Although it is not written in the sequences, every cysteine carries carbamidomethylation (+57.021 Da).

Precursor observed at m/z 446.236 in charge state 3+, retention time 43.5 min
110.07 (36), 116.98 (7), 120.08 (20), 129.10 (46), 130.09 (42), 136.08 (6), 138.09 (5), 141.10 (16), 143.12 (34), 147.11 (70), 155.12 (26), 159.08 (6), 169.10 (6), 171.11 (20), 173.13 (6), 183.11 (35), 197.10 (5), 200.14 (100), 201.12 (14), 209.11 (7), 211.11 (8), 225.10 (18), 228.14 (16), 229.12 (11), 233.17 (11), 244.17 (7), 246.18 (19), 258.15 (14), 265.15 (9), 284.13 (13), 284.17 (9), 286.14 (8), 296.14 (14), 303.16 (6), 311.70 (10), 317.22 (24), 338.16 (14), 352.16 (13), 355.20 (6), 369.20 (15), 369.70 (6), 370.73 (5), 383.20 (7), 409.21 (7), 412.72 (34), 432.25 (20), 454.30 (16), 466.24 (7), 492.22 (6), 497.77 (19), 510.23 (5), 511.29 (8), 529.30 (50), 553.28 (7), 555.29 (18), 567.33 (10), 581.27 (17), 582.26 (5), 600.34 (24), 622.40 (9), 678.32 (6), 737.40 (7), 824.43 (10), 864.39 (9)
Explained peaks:
  147.11 y1 +K
  246.18 y2 +V
  317.22 y3 +A
  432.25 y4 +N[Deamidated]
  529.30 y5 +P
  265.15 y5^2
  600.34 y6 +A
  737.40 y7 +H
  369.20 y7^2
  824.43 y8 +S
  412.72 y8^2
  497.77 y10^2 +GI
  555.29 y11^2 +D
  228.14 b2 +NL
  129.10 y1-H2O
  130.09 y1-NH3
  211.11 b2-NH3
  200.14 a2
  141.10 internal AP-CO
  143.12 internal GI-CO
  169.10 internal AP
  171.11 internal GI
  173.13 internal IS-CO
  183.11 internal IS-H2O
  197.10 internal SH-CO
  201.12 internal IS
  209.11 internal HA
  225.10 internal SH
  229.12 internal LD
  258.15 internal GIS
  284.13 internal APN[Deamidated]
  286.14 internal LDG
  296.14 internal SHA
  383.20 internal PN[Deamidated]AV
  110.07 H immonium
Proposed peptides:
  NLDGISHAPN[Deamidated]AVK - confident
Chemical formula: C57H93N17O20
Theoretical neutral mass: 1335.6783 Da
Cleavages seen: 10 of 12
From protein: Gamma-glutamyl hydrolase (GGH, Q92820)
Position in protein: 254-266
Taxon: Homo sapiens
Stretches of unproven order: N1-L2, G4-I5

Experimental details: The sample was prepared from Homo sapiens. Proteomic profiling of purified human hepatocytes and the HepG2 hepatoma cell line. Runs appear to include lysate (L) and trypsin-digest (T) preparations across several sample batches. Sample conditions: method: Q Exactive, LC-MS/MS. Proteolytic enzyme: trypsin. Fragmentation technique: HCD.